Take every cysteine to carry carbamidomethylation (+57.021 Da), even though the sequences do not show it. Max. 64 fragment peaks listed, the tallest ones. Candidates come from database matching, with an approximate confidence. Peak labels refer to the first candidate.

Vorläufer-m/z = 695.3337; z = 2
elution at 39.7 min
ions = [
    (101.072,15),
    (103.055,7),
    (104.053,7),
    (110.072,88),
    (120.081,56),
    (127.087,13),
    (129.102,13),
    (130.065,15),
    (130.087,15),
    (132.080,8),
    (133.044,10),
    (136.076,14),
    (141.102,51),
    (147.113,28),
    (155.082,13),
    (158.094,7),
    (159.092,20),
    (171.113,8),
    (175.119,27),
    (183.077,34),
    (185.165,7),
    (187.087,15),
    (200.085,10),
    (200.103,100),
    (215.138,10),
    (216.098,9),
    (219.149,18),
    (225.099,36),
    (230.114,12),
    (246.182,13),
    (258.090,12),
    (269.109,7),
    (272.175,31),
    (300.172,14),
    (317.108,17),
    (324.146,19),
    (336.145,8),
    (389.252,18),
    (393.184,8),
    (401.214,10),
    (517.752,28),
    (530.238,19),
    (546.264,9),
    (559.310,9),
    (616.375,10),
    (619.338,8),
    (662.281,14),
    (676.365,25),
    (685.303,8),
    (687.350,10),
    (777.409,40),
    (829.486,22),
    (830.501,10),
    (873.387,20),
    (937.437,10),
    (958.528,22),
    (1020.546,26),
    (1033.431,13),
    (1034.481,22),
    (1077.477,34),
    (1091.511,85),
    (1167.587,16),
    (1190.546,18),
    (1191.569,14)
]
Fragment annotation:
- Imm-Q, 101.072
- Imm-M, 104.053
- Imm-H, 110.072
- Imm-F, 120.081
- y(1)-H2O, 129.102
- y(1)-NH3, 130.087
- y(1), 147.113
- b(2)-NH3, 183.077
- b(2), 200.103
- y(3), 393.184
- y(4), 530.238
- y(7), 873.387
- y(9), 1077.477
Plausible peptides:
* AQIGFSQQHMDK - 0.99
Modified residues: none; Chemical formula: C59H92N18O19S; Monoisotopic mass: 1388.6507 Da; Mass error: +1.6 ppm; Matched intensity: 33%; Peptide ends: one end was not made by the enzyme; Order not fixed by the main ion series: A1-Q2, G4-F5, S6-Q8, M10-D11

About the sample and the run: Digestion was done with trypsin. Fragmentation: HCD.